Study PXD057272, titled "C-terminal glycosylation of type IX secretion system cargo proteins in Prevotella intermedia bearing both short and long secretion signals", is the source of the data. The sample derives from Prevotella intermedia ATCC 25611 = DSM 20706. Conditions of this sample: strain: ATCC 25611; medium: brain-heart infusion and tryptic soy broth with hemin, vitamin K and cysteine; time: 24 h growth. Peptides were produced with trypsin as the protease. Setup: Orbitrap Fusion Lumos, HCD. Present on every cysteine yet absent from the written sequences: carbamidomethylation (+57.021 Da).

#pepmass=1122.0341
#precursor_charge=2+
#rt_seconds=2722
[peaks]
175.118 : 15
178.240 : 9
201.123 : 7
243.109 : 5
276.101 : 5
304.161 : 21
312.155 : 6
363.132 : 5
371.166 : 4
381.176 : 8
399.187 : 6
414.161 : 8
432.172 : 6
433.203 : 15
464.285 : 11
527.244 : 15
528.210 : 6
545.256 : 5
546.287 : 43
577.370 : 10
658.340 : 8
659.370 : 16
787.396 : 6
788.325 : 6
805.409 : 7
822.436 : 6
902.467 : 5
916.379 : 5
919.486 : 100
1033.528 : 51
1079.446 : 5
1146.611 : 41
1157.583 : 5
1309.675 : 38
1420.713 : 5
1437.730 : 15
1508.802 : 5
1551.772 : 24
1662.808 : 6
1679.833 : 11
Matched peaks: 175.118 -> y1 +R, 304.161 -> y2 +E, 433.203 -> y3 +E, 546.287 -> y4 +L, 659.370 -> y5 +I, 822.436 -> y6 +Y, 919.486 -> y7 +P, 1033.528 -> y8 +N, 1146.611 -> y9 +L, 1309.675 -> y10 +Y, 1437.730 -> y11 +Q, 1551.772 -> y12 +N, 1679.833 -> y13 +Q, 805.409 -> y6-NH3, 902.467 -> y7-NH3, 1420.713 -> y11-NH3, 1662.808 -> y13-NH3, 312.155 -> b3-H2O, 399.187 -> b4-H2O, 788.325 -> b7-H2O, 916.379 -> b8-H2O, 1079.446 -> b9-H2O, 201.123 -> a2, 243.109 -> int QN, 276.101 -> int M[+15.9949]Q, 363.132 -> int SM[+15.9949]Q, 371.166 -> int QNQ
Possible identities: {"EVTSM[+15.9949]QNQYLNPYILEER": 0.99}
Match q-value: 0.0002
Protein: ATP-dependent Clp protease proteolytic subunit (clpP, A0A2M8M9X5)
Neutral mass: 2242.054 Da
Specificity: one end was not made by the enzyme
Residues the ladder does not order: E1-M5